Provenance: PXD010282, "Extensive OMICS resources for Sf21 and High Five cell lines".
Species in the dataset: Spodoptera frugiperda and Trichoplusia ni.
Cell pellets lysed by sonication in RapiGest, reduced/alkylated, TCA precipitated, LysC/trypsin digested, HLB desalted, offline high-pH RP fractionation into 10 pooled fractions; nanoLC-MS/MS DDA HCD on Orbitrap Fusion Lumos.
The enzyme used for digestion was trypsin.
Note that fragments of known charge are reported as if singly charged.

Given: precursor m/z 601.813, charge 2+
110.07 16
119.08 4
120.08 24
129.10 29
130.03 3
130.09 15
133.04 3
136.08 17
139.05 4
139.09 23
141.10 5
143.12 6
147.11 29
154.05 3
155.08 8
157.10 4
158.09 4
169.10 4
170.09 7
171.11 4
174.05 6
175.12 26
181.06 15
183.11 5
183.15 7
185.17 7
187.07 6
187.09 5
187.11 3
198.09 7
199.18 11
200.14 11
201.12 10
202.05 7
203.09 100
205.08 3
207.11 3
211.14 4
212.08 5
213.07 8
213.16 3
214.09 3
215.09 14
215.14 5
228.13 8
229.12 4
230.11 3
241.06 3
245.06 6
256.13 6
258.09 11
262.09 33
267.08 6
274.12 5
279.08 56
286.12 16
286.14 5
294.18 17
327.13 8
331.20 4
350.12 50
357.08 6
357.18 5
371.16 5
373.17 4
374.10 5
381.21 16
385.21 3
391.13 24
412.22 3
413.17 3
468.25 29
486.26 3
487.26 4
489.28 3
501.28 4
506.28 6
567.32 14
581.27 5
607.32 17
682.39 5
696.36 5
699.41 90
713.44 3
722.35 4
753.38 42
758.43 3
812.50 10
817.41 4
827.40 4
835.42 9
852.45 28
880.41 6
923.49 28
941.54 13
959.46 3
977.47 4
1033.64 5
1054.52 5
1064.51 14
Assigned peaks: 158.09 -> y1-NH3+, 175.12 -> y1+, 198.09 -> b2-CH4SO+, 245.06 -> b2-NH3+, 262.09 -> b2+, 327.13 -> b3-CH4SO+, 374.10 -> b3-NH3+, 391.13 -> b3+, 489.28 -> y4+, 682.39 -> y6-NH3+, 699.41 -> y6+, 812.50 -> y7+, 941.54 -> y8+
Proposed sequence: NM(ox)EIPISNIR
Match confidence: firm
Modifications: oxidation on M2 | Monoisotopic mass: 1201.6125 Da | Intensity explained: 20% | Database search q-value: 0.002 | Residues whose order the peaks leave open: N1-M2, P5-I6, S7-I9